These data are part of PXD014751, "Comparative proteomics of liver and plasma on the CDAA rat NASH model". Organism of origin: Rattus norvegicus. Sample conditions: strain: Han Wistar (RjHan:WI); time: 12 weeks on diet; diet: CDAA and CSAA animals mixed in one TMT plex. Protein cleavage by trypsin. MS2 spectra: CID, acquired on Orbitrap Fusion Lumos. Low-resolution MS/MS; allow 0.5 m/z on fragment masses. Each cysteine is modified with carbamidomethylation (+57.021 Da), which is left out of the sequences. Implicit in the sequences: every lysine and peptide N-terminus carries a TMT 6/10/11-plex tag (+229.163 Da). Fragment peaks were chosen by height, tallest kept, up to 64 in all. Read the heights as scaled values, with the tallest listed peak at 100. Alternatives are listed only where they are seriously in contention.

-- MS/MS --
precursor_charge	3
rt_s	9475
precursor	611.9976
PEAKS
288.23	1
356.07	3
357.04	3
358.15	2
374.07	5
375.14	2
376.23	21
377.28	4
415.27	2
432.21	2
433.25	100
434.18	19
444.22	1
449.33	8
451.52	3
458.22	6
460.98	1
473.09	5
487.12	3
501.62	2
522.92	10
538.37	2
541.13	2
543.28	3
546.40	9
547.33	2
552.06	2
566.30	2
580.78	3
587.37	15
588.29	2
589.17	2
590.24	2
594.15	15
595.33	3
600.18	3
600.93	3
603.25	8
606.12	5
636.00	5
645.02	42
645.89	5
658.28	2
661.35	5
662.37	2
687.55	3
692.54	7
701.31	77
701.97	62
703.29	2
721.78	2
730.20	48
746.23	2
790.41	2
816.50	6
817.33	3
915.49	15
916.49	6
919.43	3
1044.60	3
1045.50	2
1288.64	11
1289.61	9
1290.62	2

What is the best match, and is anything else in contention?
VDVDGTVEEDLGK - confident, 99%

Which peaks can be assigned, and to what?
y1 (376.23); y1+i (377.28); y2 (433.25); y2+i (434.18); b2 (444.22); b7-H2O^2 (449.33); b7^2 (458.22); b8^2 (522.92); b3 (543.28); y3 (546.40); y3+i (547.33); b9^2 (587.37); b10^2 (645.02); y4 (661.35); y4+i (662.37); b11^2 (701.31); b12^2 (730.20); y5 (790.41); b6 (816.50); b6+i (817.33); b7 (915.49); b7+i (916.49); y6 (919.43); b8 (1044.60); b8+i (1045.50); b10 (1288.64); b10+i (1289.61)

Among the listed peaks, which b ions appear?
b2, b3, b6, b7, b8, b9, b10, b11 and b12.

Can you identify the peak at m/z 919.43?
Assignment for m/z 919.43: y6, i.e. the last 6 residues (EEDLGK), charge 1+.

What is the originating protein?
Endoplasmin (Hsp90b1, Q66HD0), residues 25 to 37; the same sequence is also encoded elsewhere (other genes: 1).

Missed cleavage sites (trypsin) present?
It has none.